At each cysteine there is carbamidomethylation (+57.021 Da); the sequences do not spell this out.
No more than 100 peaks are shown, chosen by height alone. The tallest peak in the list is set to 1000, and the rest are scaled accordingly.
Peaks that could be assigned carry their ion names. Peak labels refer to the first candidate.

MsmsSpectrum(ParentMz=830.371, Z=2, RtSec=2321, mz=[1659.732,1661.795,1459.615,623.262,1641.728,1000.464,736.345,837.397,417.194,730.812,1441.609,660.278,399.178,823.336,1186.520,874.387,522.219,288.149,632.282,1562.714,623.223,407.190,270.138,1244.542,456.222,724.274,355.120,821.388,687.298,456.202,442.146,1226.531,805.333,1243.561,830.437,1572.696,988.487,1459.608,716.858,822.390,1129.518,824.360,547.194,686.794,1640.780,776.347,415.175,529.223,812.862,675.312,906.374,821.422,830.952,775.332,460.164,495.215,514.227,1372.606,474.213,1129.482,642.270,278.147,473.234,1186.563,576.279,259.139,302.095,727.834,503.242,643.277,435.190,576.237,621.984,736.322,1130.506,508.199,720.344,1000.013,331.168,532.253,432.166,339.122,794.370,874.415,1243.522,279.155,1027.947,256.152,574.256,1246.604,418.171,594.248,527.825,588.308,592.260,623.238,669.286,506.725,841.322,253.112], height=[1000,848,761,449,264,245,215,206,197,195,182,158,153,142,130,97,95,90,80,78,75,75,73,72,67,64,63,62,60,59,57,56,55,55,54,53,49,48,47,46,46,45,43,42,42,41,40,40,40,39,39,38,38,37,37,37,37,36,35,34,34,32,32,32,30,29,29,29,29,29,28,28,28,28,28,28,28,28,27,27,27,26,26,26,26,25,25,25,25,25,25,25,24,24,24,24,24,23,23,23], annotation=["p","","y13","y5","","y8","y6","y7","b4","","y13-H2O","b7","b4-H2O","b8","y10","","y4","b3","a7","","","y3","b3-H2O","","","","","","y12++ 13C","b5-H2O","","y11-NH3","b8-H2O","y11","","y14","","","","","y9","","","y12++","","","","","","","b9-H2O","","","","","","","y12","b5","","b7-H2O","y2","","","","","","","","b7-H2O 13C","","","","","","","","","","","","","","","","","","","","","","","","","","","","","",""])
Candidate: SLSEGGEYTITDEMK, probability 99%
Formula: C69H110N16O29S | Monoisotopic mass: 1658.7345 Da | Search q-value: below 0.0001 | Order taken from the database: M14-K15

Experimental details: Proteolysis was carried out with trypsin.